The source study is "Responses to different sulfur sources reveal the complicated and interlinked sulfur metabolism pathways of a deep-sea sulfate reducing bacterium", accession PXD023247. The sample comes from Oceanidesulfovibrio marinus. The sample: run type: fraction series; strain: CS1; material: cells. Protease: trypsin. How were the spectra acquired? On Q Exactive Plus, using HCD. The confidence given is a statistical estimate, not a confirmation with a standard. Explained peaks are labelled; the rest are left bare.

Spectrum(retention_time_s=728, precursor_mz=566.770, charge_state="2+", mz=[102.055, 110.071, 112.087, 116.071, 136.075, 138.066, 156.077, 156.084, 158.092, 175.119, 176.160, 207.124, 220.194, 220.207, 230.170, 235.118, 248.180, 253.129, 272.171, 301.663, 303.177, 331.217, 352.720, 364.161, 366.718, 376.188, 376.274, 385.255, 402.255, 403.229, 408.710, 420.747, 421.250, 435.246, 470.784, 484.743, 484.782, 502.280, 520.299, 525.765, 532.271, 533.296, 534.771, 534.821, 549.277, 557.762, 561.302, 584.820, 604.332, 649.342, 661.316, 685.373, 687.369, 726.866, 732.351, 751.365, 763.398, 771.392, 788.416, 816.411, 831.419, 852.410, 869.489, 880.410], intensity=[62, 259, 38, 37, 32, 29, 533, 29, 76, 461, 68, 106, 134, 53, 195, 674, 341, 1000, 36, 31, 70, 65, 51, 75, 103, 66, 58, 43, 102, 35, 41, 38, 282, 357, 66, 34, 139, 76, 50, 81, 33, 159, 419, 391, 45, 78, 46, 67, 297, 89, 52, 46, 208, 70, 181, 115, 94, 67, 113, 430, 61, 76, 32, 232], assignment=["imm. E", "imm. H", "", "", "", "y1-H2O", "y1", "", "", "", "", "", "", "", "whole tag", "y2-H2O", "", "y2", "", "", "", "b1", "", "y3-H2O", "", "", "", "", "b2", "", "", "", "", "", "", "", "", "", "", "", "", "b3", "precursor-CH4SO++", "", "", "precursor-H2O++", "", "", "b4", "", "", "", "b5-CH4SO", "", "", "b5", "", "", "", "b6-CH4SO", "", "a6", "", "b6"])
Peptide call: (+229.16)-TAMAM(+15.99)EPH, probability 99%
PTMs: a TMT 6/10/11-plex tag on the N-terminus and oxidation on M5; Monoisotopic mass: 1131.5256 Da; Matched intensity: 53%; Bond coverage: 7 of 7; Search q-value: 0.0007; Neutral mass: 1131.525 Da; Order not fixed by the main ion series: none